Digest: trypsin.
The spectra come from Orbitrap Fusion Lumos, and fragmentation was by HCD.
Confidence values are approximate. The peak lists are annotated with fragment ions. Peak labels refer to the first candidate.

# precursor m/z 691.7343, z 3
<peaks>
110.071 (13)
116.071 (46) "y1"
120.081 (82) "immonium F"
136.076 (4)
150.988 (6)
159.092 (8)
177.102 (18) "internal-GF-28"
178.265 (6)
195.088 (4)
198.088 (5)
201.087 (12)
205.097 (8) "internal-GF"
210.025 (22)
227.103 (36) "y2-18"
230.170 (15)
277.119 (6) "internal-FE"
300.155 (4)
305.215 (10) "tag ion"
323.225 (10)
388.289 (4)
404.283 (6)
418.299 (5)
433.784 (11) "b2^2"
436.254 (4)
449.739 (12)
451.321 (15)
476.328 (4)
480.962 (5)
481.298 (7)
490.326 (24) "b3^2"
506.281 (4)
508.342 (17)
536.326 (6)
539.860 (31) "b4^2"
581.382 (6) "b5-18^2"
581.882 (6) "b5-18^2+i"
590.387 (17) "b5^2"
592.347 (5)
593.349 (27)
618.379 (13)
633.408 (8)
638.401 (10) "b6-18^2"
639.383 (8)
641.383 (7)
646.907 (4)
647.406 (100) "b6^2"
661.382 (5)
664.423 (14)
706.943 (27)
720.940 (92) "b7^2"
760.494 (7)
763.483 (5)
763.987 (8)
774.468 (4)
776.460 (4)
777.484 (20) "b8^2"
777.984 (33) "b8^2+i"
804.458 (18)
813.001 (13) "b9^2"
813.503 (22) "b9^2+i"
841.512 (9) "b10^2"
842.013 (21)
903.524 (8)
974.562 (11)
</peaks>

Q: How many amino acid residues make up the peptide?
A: The peptide is 13 residues long.

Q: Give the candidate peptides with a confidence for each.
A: [TMTpro]-K[TMTpro]EIVTNFLAGFEP
Assignment confidence: 99%
Not ruled out: n/a